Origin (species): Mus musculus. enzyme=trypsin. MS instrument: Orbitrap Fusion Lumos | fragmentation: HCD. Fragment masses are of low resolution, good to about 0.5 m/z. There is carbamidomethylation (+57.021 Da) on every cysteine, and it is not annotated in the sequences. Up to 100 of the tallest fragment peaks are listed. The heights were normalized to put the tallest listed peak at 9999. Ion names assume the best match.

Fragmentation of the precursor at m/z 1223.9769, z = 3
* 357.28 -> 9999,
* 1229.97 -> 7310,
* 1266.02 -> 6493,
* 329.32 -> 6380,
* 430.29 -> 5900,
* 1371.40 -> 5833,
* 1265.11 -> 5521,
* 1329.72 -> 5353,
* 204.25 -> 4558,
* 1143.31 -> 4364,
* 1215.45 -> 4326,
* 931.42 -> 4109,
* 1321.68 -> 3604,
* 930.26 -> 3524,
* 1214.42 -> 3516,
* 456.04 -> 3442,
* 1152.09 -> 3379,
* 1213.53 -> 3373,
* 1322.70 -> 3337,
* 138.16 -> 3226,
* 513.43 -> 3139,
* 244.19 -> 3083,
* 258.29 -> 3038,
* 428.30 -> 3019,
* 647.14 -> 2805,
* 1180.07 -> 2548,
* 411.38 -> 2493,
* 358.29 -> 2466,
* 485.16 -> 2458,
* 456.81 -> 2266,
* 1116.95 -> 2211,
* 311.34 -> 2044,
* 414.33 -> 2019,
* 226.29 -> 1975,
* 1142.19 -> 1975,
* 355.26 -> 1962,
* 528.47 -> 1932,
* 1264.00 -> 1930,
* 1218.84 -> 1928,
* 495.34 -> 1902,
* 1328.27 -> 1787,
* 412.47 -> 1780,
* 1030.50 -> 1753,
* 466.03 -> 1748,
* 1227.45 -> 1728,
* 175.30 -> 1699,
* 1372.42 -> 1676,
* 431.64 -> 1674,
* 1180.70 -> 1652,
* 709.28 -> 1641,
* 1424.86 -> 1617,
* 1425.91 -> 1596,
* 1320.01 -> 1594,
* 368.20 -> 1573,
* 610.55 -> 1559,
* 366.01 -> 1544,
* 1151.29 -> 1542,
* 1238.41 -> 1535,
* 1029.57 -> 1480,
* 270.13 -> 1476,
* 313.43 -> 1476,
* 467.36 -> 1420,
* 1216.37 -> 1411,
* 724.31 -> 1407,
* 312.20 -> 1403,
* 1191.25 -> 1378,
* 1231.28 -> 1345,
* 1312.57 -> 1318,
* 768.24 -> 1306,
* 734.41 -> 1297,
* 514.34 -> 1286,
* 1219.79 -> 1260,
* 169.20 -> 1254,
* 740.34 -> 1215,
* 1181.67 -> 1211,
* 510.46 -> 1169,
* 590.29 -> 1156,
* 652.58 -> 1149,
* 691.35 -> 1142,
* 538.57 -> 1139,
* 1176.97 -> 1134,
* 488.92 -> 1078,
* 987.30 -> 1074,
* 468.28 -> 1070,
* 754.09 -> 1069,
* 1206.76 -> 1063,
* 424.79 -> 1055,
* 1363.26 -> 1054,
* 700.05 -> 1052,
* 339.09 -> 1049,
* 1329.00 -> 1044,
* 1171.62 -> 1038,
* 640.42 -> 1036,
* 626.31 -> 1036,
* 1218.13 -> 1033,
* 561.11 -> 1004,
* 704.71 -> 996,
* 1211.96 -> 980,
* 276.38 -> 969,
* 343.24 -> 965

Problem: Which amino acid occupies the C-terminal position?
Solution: Arginine, written R.

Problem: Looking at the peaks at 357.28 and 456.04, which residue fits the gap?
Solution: Observed difference: 98.76. Matching residue: valine (V). Residue mass: 99.07.

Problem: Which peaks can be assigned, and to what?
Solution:
m/z 175.30: y1 +R
m/z 430.29: y4 +PGT
m/z 590.29: y5 +C
m/z 647.14: y6 +G
m/z 930.26: y8 +PW
m/z 1029.57: y9 +V
m/z 1213.53: y11 +AL
m/z 1312.57: y12 +V
m/z 1143.31: y33 3+
m/z 244.19: b3 +VSG
m/z 357.28: b4 +L
m/z 456.04: b5 +V
m/z 513.43: b6 +G
m/z 709.28: b8 +PV
m/z 987.30: b20 2+
m/z 1151.29: b23 2+ +QEA
m/z 1180.07: b24 2+ +G
m/z 1265.11: b26 2+ +VA
m/z 1321.68: b27 2+ +L
m/z 339.09: b4-H2O
m/z 495.34: b6-H2O
m/z 691.35: b8-H2O
m/z 1218.13: precursor-H2O 3+
m/z 358.29: b4 iso1
m/z 514.34: b6 iso1

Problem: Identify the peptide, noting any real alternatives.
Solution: VSGLVGPVNPAACRPAELLAQEAGVALVPWGCPGTR [firm]